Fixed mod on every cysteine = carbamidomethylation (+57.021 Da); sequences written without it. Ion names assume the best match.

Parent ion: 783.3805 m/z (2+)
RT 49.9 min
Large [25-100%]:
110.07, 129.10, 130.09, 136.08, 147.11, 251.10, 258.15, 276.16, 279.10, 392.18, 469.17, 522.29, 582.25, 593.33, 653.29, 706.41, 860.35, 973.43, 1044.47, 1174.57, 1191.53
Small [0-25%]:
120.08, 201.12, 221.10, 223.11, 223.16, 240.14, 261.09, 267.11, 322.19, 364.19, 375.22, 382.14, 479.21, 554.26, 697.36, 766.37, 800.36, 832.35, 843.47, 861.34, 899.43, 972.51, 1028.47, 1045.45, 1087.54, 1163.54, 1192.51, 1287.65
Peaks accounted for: 147.11 y1 +K, 276.16 y2 +E, 375.22 y3 +V, 522.29 y4 +F, 593.33 y5 +A, 706.41 y6 +I, 843.47 y7 +H, 972.51 y8 +E, 1087.54 y9 +D, 1174.57 y10 +S, 1287.65 y11 +L, 279.10 b2 +[Formyl]-SY, 392.18 b3 +L, 479.21 b4 +S, 860.35 b7 +DEH, 973.43 b8 +I, 1044.47 b9 +A, 1191.53 b10 +F, 129.10 y1-H2O, 130.09 y1-NH3, 258.15 y2-H2O, 261.09 b2-H2O, 251.10 a2, 364.19 a3, 832.35 a7, 1163.54 a10, 201.12 int(LS), 267.11 int(EH), 322.19 int(HIA), 382.14 int(DEH), 469.17 int(SDEH), 110.07 Imm-H, 120.08 Imm-F, 136.08 Imm-Y
Candidates:
#1 [Formyl]-SYLSDEHIAFVEK (moderate)
#2 S[Formyl]YLSDEHIAFVEK (very weak)
Protein: GTP pyrophosphokinase (relA, O54408)
Protein positions: 18-30
Taxon: Bacillus subtilis
Measured neutral mass: 1564.746 Da

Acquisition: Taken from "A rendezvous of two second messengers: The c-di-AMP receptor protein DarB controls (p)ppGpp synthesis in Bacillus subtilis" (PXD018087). Sample from Bacillus subtilis subsp. subtilis str. 168. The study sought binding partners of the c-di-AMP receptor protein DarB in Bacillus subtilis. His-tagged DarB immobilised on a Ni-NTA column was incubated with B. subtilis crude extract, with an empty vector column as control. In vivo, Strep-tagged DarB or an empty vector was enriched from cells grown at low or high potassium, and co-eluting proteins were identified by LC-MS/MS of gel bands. Sample conditions: strain: 168; material: affinity pull-down eluate; extract: SDS-PAGE gel band, in-gel trypsin digest. The protease here was trypsin. These are HCD spectra.